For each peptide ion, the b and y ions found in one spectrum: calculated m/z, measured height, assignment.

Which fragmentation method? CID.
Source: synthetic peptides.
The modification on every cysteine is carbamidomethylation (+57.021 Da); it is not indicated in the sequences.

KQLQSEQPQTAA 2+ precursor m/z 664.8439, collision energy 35
262.14 [40] <y3>
370.24 [60] <b3>
470.25 [40] <b8^2+>
487.25 [709] <y5>
498.30 [140] <b4>
534.28 [30] <b9^2+>
585.34 [460] <b5>
615.31 [150] <y6>
620.32 [939] <b11^2+>
714.38 [280] <b6>
744.35 [20] <y7>
831.38 [160] <y8>
842.44 [999] <b7>
939.49 [40] <b8>
959.44 [70] <y9>
1067.55 [170] <b9>
1072.53 [40] <y10>
1168.60 [20] <b10>

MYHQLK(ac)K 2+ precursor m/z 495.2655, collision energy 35
147.11 [20] <y1>
295.11 [50] <b2>
317.22 [80] <y2>
348.21 [999] <y5^2+>
422.21 [70] <b6^2+>
430.30 [350] <y3>
432.17 [180] <b3>
558.36 [210] <y4>
560.23 [80] <b4>
673.31 [70] <b5>
695.42 [400] <y5>
843.42 [170] <b6>
858.48 [60] <y6>

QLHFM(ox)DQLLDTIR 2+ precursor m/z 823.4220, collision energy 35
389.25 [182] <y3>
504.28 [136] <y4>
617.36 [91] <y5>
702.85 [999] <y11^2+>
730.45 [45] <y6>
759.39 [45] <y12^2+>
788.34 [91] <b6>
858.50 [182] <y7>
973.53 [91] <y8>
1120.57 [136] <y9>
1257.59 [45] <b10>
1267.64 [182] <y10>
1404.69 [45] <y11>

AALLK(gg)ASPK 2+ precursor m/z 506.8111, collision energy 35
147.11 [30] <y1>
244.17 [480] <y2>
256.17 [290] <b3>
322.69 [10] <y5^2+>
331.20 [509] <y3>
341.72 [110] <b6^2+>
369.25 [170] <b4>
379.23 [170] <y6^2+>
385.23 [70] <b7^2+>
402.23 [500] <y4>
435.77 [999] <y7^2+>
471.29 [140] <y8^2+>
611.39 [440] <b5>
644.37 [659] <y5>
682.42 [460] <b6>
757.46 [360] <y6>
769.46 [609] <b7>
866.51 [70] <b8>
870.54 [100] <y7>

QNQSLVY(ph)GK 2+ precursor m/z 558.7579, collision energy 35
204.13 [90] <y2>
243.11 [50] <b2>
371.17 [50] <b3>
437.71 [70] <y7^2+>
447.16 [999] <y3>
458.20 [20] <b4>
494.73 [90] <y8^2+>
546.23 [769] <y4>
571.28 [20] <b5>
659.32 [220] <y5>
670.35 [50] <b6>
746.35 [400] <y6>
874.41 [30] <y7>
913.38 [20] <b7>
970.40 [180] <b8>
988.45 [50] <y8>

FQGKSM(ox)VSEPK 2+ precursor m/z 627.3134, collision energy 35
244.17 [448] <y2>
276.13 [310] <b2>
333.16 [69] <b3>
373.21 [46] <y3>
441.21 [11] <b8^2+>
460.24 [149] <y4>
461.25 [103] <b4>
489.75 [356] <y9^2+>
505.73 [11] <b9^2+>
548.28 [80] <b5>
553.78 [138] <y10^2+>
559.31 [103] <y5>
695.32 [34] <b6>
706.34 [57] <y6>
793.38 [539] <y7>
794.39 [264] <b7>
881.42 [80] <b8>
921.47 [80] <y8>
978.49 [999] <y9>
1010.46 [792] <b9>
1106.55 [11] <y10>
1107.51 [23] <b10>

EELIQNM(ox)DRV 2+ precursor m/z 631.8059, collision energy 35
259.09 [60] <b2>
274.19 [50] <y2>
325.65 [40] <y5^2+>
372.18 [130] <b3>
389.21 [160] <y3>
389.68 [20] <y6^2+>
446.22 [170] <y7^2+>
485.26 [110] <b4>
502.76 [270] <y8^2+>
536.25 [110] <y4>
567.28 [10] <y9^2+>
573.27 [190] <b9^2+>
613.32 [240] <b5>
650.29 [509] <y5>
727.36 [20] <b6>
778.35 [999] <y6>
874.40 [30] <b7>
891.44 [220] <y7>
989.42 [20] <b8>
1004.52 [90] <y8>

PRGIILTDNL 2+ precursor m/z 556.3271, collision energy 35
246.14 [243] <y2>
254.16 [29] <b2>
269.18 [71] <b5^2+>
325.72 [57] <b6^2+>
361.17 [114] <y3>
376.24 [43] <b7^2+>
424.27 [214] <b4>
433.76 [285] <b8^2+>
462.22 [228] <y4>
490.78 [999] <b9^2+>
537.35 [514] <b5>
575.30 [171] <y5>
650.43 [557] <b6>
688.39 [86] <y6>
751.48 [243] <b7>
858.49 [14] <y8>
866.51 [571] <b8>
980.55 [86] <b9>

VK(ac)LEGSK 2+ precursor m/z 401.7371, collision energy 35
147.11 [50] <y1>
210.61 [10] <y4^2+>
270.18 [410] <b2>
285.17 [20] <b5^2+>
291.17 [130] <y3>
328.68 [30] <b6^2+>
352.20 [80] <y6^2+>
383.27 [140] <b3>
420.21 [100] <y4>
512.31 [50] <b4>
533.29 [999] <y5>
656.36 [30] <b6>
703.40 [150] <y6>

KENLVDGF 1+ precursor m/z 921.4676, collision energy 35
338.13 [10] <y3>
372.19 [20] <b3>
437.20 [20] <y4>
485.27 [80] <b4>
550.29 [30] <y5>
584.34 [370] <b5>
664.33 [70] <y6>
699.37 [999] <b6>
756.39 [150] <b7>
793.37 [30] <y7>

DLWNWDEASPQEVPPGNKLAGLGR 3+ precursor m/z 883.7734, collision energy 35
402.25 [10] <y4>
415.20 [30] <b3>
473.28 [20] <y5>
491.79 [40] <y10^2+>
529.24 [40] <b4>
540.32 [999] <y11^2+>
586.37 [30] <y6>
589.85 [80] <y12^2+>
654.38 [10] <y13^2+>
714.46 [10] <y7>
715.32 [110] <b5>
718.40 [10] <y14^2+>
766.93 [320] <y15^2+>
810.45 [340] <y16^2+>
828.51 [20] <y8>
830.35 [30] <b6>
845.97 [210] <y17^2+>
910.49 [160] <y18^2+>
959.39 [50] <b7>
968.00 [609] <y19^2+>
982.58 [40] <y10>
1030.43 [50] <b8>
1032.48 [10] <b18^2+>
1061.04 [340] <y20^2+>
1079.63 [70] <y11>
1117.46 [230] <b9>
1124.54 [10] <b20^2+>
1209.59 [20] <b22^2+>
1211.10 [50] <y22^2+>
1342.57 [10] <b11>
1471.61 [10] <b12>
1570.68 [120] <b13>

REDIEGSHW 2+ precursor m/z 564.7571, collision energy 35
205.10 [70] <y1>
286.15 [20] <b2>
342.16 [250] <y2>
394.18 [20] <b7^2+>
401.18 [320] <b3>
429.19 [30] <y3>
462.71 [999] <b8^2+>
486.21 [190] <y4>
514.26 [70] <b4>
615.25 [40] <y5>
643.30 [310] <b5>
700.33 [130] <b6>
728.34 [180] <y6>
787.36 [789] <b7>
843.36 [20] <y7>
924.42 [300] <b8>
972.41 [20] <y8>

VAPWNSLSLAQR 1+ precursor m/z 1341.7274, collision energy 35
454.24 [20] <b4>
487.30 [110] <y4>
568.29 [40] <b5>
574.33 [150] <y5>
655.32 [20] <b6>
687.41 [180] <y6>
768.40 [110] <b7>
774.45 [310] <y7>
855.44 [50] <b8>
888.49 [260] <y8>
968.52 [180] <b9>
1039.56 [160] <b10>
1074.57 [110] <y9>
1167.62 [140] <b11>
1171.62 [999] <y10>
1242.66 [90] <y11>